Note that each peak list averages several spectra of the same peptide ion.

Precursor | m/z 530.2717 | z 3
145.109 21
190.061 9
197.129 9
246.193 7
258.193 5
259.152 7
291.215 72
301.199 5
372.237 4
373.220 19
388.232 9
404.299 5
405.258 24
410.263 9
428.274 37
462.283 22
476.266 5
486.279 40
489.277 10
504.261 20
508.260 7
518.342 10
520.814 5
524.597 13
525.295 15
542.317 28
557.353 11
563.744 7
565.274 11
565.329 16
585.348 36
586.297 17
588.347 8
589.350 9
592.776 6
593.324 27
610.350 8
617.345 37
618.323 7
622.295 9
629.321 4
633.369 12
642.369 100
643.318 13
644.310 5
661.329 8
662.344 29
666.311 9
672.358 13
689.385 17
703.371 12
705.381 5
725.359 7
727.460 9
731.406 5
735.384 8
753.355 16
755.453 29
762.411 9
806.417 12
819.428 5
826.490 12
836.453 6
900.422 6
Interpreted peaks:
291.22 y1
428.27 y2
542.32 y3
689.39 y4
836.45 y5
592.78 y8 2+
666.31 y9 2+
258.19 b1
405.26 b2
462.28 b3
593.32 b4
753.36 b5
900.42 b6
410.26 y2-H2O
525.30 y3-NH3
672.36 y4-NH3
819.43 y5-NH3
565.33 a4
725.36 a5
524.60 p-NH3 3+
145.11 cleaved tag
Potential peptides:
1) [iTRAQ4plex]-IFGMC[Carbamidomethyl]FFNHK[iTRAQ4plex] 99%
Modifications: an iTRAQ 4-plex tag on the N-terminus, carbamidomethylation on C5 and an iTRAQ 4-plex tag on K10; Monoisotopic mass: 1587.7934 Da; Intensity explained: 38%; Order taken from the database: none

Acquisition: In terms of species, the sample is from Plasmodium falciparum. Fragmentation type: HCD.